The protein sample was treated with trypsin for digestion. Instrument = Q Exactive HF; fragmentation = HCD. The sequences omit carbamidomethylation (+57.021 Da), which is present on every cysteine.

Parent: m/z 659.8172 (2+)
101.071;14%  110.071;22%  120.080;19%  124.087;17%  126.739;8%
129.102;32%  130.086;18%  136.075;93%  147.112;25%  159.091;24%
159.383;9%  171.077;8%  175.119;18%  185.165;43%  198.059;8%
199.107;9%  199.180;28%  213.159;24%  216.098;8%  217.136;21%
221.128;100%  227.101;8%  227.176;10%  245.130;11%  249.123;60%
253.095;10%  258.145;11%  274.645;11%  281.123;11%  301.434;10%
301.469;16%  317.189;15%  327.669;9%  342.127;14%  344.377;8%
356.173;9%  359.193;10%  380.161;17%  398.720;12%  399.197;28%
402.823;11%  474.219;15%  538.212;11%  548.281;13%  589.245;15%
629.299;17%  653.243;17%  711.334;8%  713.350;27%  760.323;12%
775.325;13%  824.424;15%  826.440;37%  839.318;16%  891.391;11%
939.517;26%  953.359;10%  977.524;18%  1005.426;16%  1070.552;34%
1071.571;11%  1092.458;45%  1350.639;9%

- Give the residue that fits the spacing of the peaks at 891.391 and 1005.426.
  For a gap of 114.035, the match is asparagine (N), with residue mass 114.043.

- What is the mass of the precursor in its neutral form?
  1317.620 Da, i.e. (m/z − 1.00728) × 2.

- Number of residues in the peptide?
  Number of residues: 10.

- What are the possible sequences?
  * LLSNMMYQYR | 99%

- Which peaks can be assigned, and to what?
  136.075 is imm Y, 1092.458 is y8, 199.180 is a2, 175.119 is y1, 629.299 is y4, 1005.426 is y7, 101.071 is imm Q, 891.391 is y6, 538.212 is y8-NH3^2+, 227.176 is b2